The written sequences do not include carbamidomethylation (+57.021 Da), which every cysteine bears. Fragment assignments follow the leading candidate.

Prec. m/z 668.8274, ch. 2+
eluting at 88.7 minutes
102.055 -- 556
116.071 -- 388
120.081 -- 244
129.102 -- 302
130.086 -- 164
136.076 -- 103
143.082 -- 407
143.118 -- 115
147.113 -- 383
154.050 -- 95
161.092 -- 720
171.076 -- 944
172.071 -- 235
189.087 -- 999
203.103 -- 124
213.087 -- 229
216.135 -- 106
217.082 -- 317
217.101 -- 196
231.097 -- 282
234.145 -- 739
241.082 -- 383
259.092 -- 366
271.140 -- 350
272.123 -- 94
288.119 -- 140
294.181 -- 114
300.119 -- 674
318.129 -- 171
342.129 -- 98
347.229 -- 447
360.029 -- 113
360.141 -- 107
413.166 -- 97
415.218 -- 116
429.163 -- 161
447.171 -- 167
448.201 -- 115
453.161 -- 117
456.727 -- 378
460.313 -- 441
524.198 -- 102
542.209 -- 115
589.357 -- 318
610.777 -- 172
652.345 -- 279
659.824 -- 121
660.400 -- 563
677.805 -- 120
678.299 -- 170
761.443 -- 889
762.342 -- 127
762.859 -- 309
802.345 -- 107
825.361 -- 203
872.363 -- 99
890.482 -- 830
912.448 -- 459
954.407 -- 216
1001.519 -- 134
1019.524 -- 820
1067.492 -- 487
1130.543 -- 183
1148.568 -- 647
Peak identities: 102.055 -> immonium E; 129.102 -> y(1)-H2O+; 130.086 -> y(1)-NH3+; 147.113 -> y(1)+; 161.092 -> a(2)+; 171.076 -> b(2)-H2O+; 189.087 -> b(2)+; 203.103 -> internal TE-CO; 213.087 -> internal TE-H2O; 216.135 -> y(2)-H2O+; 231.097 -> internal TE; 234.145 -> y(2)+; 241.082 -> internal EE-H2O; 259.092 -> internal EE; 300.119 -> b(3)-H2O+; 318.129 -> b(3)+; 342.129 -> internal TEE-H2O; 347.229 -> y(3)+; 360.141 -> internal TEE; 415.218 -> internal TAEL; 429.163 -> b(4)-H2O+; 447.171 -> b(4)+; 460.313 -> y(4)+; 589.357 -> y(5)+; 659.824 -> parent-H2O++; 761.443 -> y(7)+; 890.482 -> y(8)+; 1001.519 -> y(9)-H2O+; 1019.524 -> y(9)+; 1148.568 -> y(10)+
Plausible peptides: {"STEEETAELLSK": "very high, 99%"}
Precursor mass error: -0.2 ppm | Matched intensity: 63% | Species: Homo sapiens | Precursor neutral mass: 1335.640 Da | Residues whose order the peaks leave open: S1-T2, T6-A7

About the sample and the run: Organism(s): Homo sapiens. Recorded for this sample: method: Q Exactive, LC-MS/MS. Fragmentation = HCD.